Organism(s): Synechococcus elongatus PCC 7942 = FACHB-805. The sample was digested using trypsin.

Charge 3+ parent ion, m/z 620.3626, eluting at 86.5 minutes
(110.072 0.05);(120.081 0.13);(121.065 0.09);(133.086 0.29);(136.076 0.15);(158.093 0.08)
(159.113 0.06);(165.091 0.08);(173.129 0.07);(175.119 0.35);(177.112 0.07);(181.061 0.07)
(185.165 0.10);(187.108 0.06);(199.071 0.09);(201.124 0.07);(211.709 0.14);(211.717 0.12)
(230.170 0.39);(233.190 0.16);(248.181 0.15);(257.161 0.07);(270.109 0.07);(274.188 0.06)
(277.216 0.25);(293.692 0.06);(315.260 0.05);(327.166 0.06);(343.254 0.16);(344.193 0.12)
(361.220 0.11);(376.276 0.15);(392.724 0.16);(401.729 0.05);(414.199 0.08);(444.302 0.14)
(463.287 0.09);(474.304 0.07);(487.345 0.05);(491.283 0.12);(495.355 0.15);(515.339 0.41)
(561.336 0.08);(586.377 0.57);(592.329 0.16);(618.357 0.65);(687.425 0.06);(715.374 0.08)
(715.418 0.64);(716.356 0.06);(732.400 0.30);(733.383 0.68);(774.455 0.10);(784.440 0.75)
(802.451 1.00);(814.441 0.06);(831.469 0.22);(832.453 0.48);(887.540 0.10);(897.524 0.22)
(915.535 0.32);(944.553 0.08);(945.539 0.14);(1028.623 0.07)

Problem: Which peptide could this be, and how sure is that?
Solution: (+229.16)-LTAAESLLVNGSISVR
Match probability: 99%

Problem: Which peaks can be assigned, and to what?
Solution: 175.119 -> y1 +R | 274.188 -> y2 +V | 361.220 -> y3 +S | 474.304 -> y4 +I | 561.336 -> y5 +S | 618.357 -> y6 +G | 732.400 -> y7 +N | 831.469 -> y8 +V | 944.553 -> y9 +L | 343.254 -> b1 +(+229.16)-L | 444.302 -> b2 +T | 515.339 -> b3 +A | 586.377 -> b4 +A | 715.418 -> b5 +E | 802.451 -> b6 +S | 915.535 -> b7 +L | 1028.623 -> b8 +L | 158.093 -> y1-NH3 | 257.161 -> y2-NH3 | 344.193 -> y3-NH3 | 715.374 -> y7-NH3 | 814.441 -> y8-NH3 | 784.440 -> b6-H2O | 897.524 -> b7-H2O | 315.260 -> a1 | 487.345 -> a3 | 687.425 -> a5 | 774.455 -> a6 | 887.540 -> a7 | 159.113 -> internal SV-CO | 173.129 -> internal SL-CO | 187.108 -> internal SV | 201.124 -> internal SL | 230.170 -> tag ion

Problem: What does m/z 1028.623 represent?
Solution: mz=1028.623; ion=b8; description=the first 8 residues (LTAAESLL), charge 1+

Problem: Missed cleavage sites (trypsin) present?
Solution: Missed cleavages: none.

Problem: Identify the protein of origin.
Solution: Phycobilisome rod linker polypeptide (Synpcc7942_1050, Q31PD9), residues 55 to 70; number of other genes with the same peptide: 1.

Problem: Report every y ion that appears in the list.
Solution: y1, y2, y3, y4, y5, y6, y7, y8 and y9.